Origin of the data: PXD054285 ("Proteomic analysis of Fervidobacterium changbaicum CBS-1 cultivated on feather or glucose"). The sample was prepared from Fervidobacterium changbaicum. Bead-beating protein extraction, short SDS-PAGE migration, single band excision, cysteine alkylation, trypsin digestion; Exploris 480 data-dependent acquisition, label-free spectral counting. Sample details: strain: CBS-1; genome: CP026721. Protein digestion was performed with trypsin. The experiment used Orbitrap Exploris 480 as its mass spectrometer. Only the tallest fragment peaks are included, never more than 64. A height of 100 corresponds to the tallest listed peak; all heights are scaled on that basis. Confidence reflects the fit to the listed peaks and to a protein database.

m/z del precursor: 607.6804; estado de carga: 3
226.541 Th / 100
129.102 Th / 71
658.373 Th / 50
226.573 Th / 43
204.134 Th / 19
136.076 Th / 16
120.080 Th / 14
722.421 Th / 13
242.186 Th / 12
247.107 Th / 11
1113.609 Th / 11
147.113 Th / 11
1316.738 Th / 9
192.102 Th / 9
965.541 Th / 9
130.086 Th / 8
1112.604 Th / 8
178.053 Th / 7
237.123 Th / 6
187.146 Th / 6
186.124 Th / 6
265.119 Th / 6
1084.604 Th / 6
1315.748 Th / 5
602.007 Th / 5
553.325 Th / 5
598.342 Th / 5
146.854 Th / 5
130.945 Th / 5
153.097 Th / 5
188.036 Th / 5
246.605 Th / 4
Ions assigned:
- 147.113: y1+ +K
- 204.134: y2+ +G
- 1315.748: y12+
- 658.373: y12++
- 722.421: y13++ +K
- 553.325: y15+++ +TL
- 265.119: b2+ +YT
- 129.102: y1-H2O+
- 130.086: y1-NH3+
- 186.124: y2-H2O+
- 247.107: b2-H2O+
- 237.123: a2+
- 602.007: prec-NH3+++
- 120.080: immonium F
- 136.076: immonium Y
Top hit: YTLKPVADRLAELFGK
Match probability: 90%
Close rivals: n/a
PTMs: none
Precursor error: -0.1 ppm
Share of listed intensity explained: 50%
Precursor neutral mass: 1820.019 Da